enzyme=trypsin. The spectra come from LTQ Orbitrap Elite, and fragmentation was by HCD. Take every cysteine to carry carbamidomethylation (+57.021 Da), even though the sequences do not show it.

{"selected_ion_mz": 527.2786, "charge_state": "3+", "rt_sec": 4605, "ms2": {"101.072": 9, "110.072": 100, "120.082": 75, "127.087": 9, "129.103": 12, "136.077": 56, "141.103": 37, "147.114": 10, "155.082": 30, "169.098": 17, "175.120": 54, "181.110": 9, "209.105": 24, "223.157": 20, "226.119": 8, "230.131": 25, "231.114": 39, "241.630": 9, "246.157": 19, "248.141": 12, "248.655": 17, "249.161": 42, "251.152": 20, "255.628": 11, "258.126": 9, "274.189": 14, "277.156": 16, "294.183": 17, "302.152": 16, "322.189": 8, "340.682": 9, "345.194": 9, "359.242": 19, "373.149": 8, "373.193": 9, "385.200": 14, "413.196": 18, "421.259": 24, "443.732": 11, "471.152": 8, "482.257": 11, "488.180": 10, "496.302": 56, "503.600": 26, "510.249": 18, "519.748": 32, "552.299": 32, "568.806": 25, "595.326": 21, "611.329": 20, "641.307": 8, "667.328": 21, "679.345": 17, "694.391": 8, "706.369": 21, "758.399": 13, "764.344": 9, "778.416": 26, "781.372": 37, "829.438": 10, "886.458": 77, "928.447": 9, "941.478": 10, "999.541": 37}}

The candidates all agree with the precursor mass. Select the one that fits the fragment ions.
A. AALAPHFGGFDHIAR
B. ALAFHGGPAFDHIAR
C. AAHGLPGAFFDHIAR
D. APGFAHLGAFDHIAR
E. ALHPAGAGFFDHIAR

D

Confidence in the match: very high
Peak labels:
110.072,immonium H
120.082,immonium F
127.087,int PG-CO
141.103,a2
155.082,int PG
169.098,b2
175.120,y1
181.110,int AH-CO
209.105,int AH
223.157,int HL-CO
226.119,b3
246.157,y2
248.655,y4^2+
251.152,int HL
302.152,int PGF
322.189,int AHL
345.194,a4
359.242,y3
373.193,b4
413.196,int GFAH
443.732,y8^2+
496.302,y4
503.600,y14^3+
510.249,int PGFAH
568.806,y10^2+
611.329,y5
706.369,y13^2+
758.399,y6
829.438,y7
886.458,y8
999.541,y9